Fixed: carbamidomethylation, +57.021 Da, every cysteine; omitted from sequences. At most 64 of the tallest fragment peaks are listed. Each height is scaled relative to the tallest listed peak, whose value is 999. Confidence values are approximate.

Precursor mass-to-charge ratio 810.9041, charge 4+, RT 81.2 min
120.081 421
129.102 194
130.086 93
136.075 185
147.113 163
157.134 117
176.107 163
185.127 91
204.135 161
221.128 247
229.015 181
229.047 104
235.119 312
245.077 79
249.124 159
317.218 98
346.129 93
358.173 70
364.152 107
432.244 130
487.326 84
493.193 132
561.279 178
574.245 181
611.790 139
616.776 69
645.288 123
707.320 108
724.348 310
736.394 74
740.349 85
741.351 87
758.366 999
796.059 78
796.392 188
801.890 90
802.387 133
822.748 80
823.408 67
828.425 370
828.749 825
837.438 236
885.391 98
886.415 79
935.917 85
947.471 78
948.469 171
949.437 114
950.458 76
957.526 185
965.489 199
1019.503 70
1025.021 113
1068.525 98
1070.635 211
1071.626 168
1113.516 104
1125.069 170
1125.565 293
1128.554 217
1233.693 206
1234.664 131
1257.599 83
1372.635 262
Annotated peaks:
mz,ion
120.081,F immonium
129.102,y1-H2O
130.086,y1-NH3
136.075,Y immonium
147.113,y1
157.134,a2
185.127,b2
358.173,int. DKN
487.326,y4
724.348,b18 3+
736.394,y12 2+
740.349,b7-H2O
741.351,b7-NH3
758.366,b7
796.059,y19 3+
796.392,y19 3+ isotope
828.425,y20 3+
935.917,b16 2+
947.471,y23 3+
957.526,y8
1019.503,y25 3+
1068.525,y17 2+
1070.635,y9
1125.069,y18 2+
1125.565,y18 2+ isotope
1233.693,y10
Shortlist:
1. LATDKNDPHLCDFIETHYLNEQVK(+27.99)AIK (confidence 85%)
2. another sequence or form (confidence 15%)
Mods: formylation on K24 | Elemental formula: C143H222N38O46S | Calculated monoisotopic mass: 3239.5921 Da | Mass error: -1.5 ppm | Bond coverage: 13 of 26 | Protein match: Ferritin heavy chain (FTH1, P02794) | Location: 121-147 | Protein's organism: Homo sapiens | Order taken from the database: L1-A2, T3-D4, K5-D7, C11-E15, N20-V23, K24-I26

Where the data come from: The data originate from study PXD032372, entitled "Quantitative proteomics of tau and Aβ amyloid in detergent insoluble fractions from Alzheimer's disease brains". Organism(s): Homo sapiens. Sample conditions: material: frontal cortex; clinical group: Alzheimer's disease. Cleavage enzyme: trypsin. The measurements used Orbitrap Eclipse as the mass spectrometer and HCD for fragmentation.